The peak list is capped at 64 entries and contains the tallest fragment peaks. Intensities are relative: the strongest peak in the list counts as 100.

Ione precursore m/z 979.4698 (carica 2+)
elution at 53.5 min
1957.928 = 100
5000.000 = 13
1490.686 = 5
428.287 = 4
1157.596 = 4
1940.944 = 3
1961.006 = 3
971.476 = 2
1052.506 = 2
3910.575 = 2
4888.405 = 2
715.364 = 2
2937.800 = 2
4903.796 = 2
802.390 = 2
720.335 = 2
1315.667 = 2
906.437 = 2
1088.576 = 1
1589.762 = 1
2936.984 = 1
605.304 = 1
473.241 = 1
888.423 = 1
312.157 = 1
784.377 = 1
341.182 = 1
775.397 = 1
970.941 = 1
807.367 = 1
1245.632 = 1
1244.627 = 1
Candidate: (pyro)-QGSIVHDSVYNGEIVDSR
Probability: 90%
Molecular formula: C83H128N24O31
Theoretical neutral mass: 1956.9177 Da
Intensity explained: 69%
Backbone bonds with an ion: 7 of 17
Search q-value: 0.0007
Neutral mass: 1956.925 Da
Order not fixed by the main ion series: Q1-I4, Y10-N11, G12-R18
Fragment annotation: 1957.928 [precursor]; 1490.686 [y13]; 1052.506 [y9]; 720.335 [b7]; 906.437 [b9]; 1589.762 [y14]; 605.304 [b6]; 888.423 [b9-H2O]; 775.397 [y7]; 807.367 [b8]

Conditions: Species of origin: Adineta vaga. Recorded for this sample: material: whole animal soluble protein extract. The protease here was trypsin. The measurements were made on timsTOF Pro.